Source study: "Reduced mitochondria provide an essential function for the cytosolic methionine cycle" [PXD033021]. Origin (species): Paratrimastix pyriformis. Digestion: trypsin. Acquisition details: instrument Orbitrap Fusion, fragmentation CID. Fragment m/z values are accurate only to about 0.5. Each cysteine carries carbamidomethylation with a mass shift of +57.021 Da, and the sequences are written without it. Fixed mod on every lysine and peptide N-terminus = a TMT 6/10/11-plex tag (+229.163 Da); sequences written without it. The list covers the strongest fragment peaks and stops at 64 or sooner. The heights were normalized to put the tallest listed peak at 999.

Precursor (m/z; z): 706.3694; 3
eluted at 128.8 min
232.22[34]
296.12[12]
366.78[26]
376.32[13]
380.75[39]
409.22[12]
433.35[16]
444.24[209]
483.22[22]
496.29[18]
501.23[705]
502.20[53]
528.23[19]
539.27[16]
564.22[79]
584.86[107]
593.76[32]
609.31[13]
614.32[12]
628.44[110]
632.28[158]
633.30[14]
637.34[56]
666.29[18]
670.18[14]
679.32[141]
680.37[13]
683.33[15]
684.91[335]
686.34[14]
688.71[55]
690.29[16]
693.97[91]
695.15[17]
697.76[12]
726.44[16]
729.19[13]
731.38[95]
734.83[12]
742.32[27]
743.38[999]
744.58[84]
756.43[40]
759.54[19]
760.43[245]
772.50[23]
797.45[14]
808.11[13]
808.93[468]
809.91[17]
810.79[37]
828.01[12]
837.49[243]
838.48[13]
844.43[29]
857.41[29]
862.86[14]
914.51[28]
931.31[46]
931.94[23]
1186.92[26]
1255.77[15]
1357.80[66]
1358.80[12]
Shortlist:
1. GYNPVPESISLVMGPDGR, 99%
Mods: only the fixed ones
Theoretical neutral mass: 2116.0826 Da
Precursor error: +1.8 ppm
Intensity explained: 85%
Backbone bonds with an ion: 10 of 17
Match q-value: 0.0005
Measured neutral mass: 2116.086 Da
What each peak is:
232.22	y2
380.75	b5^2
444.24	y4
483.22	y5-H2O
501.23	y5
502.20	y5 iso1
564.22	b3
584.86	b9-H2O^2
593.76	b9^2
628.44	b10-H2O^2
632.28	y6
633.30	y6 iso1
637.34	b10^2
679.32	y13^2
684.91	b11-H2O^2
693.97	b11^2
731.38	y7
743.38	b12^2
760.43	b5
808.93	b13^2
837.49	b14^2
844.43	y8
857.41	b6
914.51	y9-NH3
1357.80	y13
1358.80	y13 iso1